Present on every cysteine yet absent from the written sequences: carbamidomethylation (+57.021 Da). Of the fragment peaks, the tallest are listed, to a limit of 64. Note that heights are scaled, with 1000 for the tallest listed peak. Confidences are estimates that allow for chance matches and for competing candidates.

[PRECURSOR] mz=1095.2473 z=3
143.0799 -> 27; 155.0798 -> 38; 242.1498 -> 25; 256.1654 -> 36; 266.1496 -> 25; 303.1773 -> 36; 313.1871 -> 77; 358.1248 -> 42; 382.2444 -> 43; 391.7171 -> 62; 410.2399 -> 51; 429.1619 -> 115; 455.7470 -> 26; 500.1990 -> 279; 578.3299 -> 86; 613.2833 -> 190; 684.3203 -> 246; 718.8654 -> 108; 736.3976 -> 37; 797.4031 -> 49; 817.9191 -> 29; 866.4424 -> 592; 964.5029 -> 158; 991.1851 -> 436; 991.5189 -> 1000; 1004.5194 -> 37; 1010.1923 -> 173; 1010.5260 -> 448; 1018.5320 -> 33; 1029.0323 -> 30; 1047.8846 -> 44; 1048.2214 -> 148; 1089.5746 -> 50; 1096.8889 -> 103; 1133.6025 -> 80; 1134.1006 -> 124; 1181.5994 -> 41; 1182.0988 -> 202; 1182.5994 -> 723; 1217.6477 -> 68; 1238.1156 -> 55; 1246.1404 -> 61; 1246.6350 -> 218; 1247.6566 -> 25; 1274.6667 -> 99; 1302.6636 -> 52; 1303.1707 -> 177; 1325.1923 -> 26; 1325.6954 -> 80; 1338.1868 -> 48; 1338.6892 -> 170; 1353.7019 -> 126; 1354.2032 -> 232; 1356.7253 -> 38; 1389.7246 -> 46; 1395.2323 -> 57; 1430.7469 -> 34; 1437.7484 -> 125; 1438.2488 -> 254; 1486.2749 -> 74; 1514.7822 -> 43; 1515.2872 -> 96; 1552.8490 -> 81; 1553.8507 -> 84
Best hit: AALGPPAGTGGPAPLQPVPPTPAQTEQPPREQR
Confidence in the match: 0.99
Alternative assignments: none in contention
Modified residues: none
Chemical formula: C144H231N43O45
Calculated monoisotopic mass: 3282.7109 Da
Precursor mass error: +2.8 ppm
Cleavages seen: 16 of 32
Species: Homo sapiens
Measured neutral mass: 3282.720 Da
Order not fixed by the main ion series: P6-A7, P12-A13, P14-Q16, P17-V18, P20-T21, P22-E26, P28-E31, Q32-R33
Interpreted peaks: 143.0799 b2 | 242.1498 int. ALG | 256.1654 b3 | 266.1496 int. PPA | 303.1773 y2 | 313.1871 b4 | 382.2444 a5 | 391.7171 y6 2+ | 410.2399 b5 | 455.7470 y7 2+ | 578.3299 b7 | 718.8654 y12 2+ | 736.3976 b9 | 817.9191 y14 2+ | 866.4424 y15 2+ | 964.5029 y17 2+ | 1010.1923 y30 3+ | 1010.5260 y30 3+ isotope | 1018.5320 b13 | 1047.8846 y31 3+ | 1048.2214 y31 3+ isotope | 1089.5746 p-NH3 3+ | 1133.6025 y20 2+ | 1134.1006 y20 2+ isotope | 1217.6477 y22 2+ | 1274.6667 y24 2+ | 1325.1923 y25 2+ | 1353.7019 y26 2+ | 1354.2032 y26 2+ isotope | 1356.7253 b16 | 1437.7484 y28 2+ | 1438.2488 y28 2+ isotope | 1486.2749 y29 2+ | 1514.7822 y30 2+ | 1515.2872 y30 2+ isotope | 1552.8490 b18 | 1553.8507 b18 isotope

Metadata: The biological source of the sample is Homo sapiens. The peptides result from digestion with trypsin. Dissociation method: HCD.